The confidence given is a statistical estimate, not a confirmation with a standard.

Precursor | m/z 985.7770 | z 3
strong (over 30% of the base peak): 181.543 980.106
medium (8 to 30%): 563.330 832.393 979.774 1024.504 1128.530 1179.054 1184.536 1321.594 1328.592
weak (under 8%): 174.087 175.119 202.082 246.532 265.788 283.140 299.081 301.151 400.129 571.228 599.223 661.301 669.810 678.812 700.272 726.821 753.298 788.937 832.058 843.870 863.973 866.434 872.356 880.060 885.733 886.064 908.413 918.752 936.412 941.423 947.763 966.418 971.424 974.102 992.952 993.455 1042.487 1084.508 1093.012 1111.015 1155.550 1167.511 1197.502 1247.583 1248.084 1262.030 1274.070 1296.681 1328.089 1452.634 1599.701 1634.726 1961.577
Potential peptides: no peptide assigned
Observed mass: 2954.309 Da

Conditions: Sampled organism(s): Homo sapiens. Recorded for this sample: strain: HCT116; material: cells; genotype: RPN11 biotin-TEV tagged knock-in; treatment: in situ SDA UV crosslinking. Proteins were cut into peptides with trypsin. Instrument of acquisition: Orbitrap Eclipse.